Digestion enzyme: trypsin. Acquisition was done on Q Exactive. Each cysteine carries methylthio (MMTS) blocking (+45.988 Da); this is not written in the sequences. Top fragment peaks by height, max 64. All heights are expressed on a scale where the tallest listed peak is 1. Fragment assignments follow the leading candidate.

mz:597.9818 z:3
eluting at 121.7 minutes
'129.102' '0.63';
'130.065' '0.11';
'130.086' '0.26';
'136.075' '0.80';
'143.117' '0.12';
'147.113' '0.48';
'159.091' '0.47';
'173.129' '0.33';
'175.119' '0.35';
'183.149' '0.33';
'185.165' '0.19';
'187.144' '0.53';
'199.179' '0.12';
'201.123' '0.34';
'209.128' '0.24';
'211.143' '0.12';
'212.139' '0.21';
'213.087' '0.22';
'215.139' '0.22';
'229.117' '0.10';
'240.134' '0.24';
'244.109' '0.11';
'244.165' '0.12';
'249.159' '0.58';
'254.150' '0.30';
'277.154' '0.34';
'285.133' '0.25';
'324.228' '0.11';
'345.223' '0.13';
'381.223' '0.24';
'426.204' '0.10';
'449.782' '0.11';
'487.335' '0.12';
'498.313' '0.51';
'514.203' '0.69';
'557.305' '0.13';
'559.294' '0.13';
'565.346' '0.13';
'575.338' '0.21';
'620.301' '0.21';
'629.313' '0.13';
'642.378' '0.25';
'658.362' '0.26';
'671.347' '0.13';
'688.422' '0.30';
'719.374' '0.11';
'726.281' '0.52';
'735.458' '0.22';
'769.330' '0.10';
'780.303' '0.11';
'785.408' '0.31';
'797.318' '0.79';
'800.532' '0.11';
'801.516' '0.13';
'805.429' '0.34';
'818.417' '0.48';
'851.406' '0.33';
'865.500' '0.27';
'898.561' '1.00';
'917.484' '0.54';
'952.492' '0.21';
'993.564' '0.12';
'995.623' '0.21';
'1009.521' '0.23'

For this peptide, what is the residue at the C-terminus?
Lysine, K.

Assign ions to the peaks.
y8 at 898.561 | b7 at 797.318 | b4 at 514.203 | y1-H2O at 129.102 | b6 at 726.281 | y9^2 at 498.313 | y1 at 147.113 | y6 at 688.422 | y1-NH3 at 130.086 | b2 at 285.133 | y9 at 995.623 | y5 at 575.338 | y7 at 801.516 | y8^2 at 449.782 | b7-NH3 at 780.303 | int PIL at 324.228

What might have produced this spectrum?
HFNDPDAPPILLDTVK (99%)

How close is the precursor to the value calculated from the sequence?
With a calculated m/z of 597.9807, the error comes to +1.8 ppm.

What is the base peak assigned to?
The signal at m/z 898.561 is annotated y8: the last 8 residues (PILLDTVK), charge 1+.

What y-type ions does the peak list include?
y1, y5, y6, y7, y8 and y9.